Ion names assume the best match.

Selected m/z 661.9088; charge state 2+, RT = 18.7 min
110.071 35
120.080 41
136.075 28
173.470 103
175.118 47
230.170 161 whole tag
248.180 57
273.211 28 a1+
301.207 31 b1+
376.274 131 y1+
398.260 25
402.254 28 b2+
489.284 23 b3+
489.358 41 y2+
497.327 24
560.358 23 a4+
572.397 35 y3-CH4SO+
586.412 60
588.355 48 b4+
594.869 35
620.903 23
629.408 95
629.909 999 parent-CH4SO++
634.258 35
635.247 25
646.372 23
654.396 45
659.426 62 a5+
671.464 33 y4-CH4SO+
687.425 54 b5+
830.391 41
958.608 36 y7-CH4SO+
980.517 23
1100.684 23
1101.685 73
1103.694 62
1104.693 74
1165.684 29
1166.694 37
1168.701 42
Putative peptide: [TMT6plex]-ATSVVM[Oxidation]LK[TMT6plex] [90%]
Formula: C53[13C]8H109N11[15N]2O16S
Theoretical neutral mass: 1321.8045 Da
Explained intensity: 61%
Bond coverage: 7 of 7
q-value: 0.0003
Taxon: Chaetomium thermophilum
Neutral mass: 1321.803 Da
Order not fixed by the main ion series: none

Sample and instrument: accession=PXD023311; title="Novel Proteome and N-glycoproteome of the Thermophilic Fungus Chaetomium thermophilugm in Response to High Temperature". The analysed material came from Thermochaetoides thermophila. Digestion enzyme: trypsin. Data were collected with HCD fragmentation on Q Exactive Plus.